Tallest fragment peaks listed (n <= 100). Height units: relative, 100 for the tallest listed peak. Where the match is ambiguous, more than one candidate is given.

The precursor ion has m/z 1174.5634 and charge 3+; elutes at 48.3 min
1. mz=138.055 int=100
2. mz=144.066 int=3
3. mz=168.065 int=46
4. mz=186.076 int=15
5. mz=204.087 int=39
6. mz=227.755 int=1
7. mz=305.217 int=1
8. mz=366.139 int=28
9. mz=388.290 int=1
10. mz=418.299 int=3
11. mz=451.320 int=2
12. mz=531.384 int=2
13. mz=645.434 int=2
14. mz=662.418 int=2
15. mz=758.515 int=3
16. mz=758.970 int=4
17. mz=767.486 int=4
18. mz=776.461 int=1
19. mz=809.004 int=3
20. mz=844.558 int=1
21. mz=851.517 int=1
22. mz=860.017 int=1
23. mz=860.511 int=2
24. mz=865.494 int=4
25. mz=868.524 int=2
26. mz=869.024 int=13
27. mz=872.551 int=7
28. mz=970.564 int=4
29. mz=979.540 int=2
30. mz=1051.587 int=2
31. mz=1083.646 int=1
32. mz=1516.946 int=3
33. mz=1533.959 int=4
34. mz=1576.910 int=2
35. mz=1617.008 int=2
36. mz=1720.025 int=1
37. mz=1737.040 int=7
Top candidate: (tmtpro)-LLNINPN(HexNAc5Hex6)K(tmtpro) - 0.90
Elemental formula: C133[13C]14H247N19[15N]4O73
Precursor mass error: +0.3 ppm
Explained intensity: 91%
Bonds covered: 6 of 7
Neutral mass: 3520.668 Da
Order not shown by the fragments: P6-N7
Fragment matches: ox HexNAc fragment (138.06), ox HexNAc fragment (144.07), ox HexNAc-2H2O (168.07), ox HexNAc-H2O (186.08), ox HexNAc (204.09), cleaved tag (305.22), ox HexHexNAc (366.14), b1 (418.30), y1 (451.32), b2 (531.38), b3 (645.43), y3 (662.42), b4 (758.52), Y0²⁺ (767.49), y4 (776.46), a5 (844.56), Y1²⁺ (869.02), b5 (872.55), Y2²⁺ (970.56), Y3²⁺ (1051.59), b7 (1083.65), Y0 (1533.96), Y1 (1737.04)

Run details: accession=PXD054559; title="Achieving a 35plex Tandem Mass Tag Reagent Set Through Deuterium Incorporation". The sample originates from Homo sapiens. Sample details: material: cells. The digest was prepared with trypsin. MS/MS fragmentation: HCD.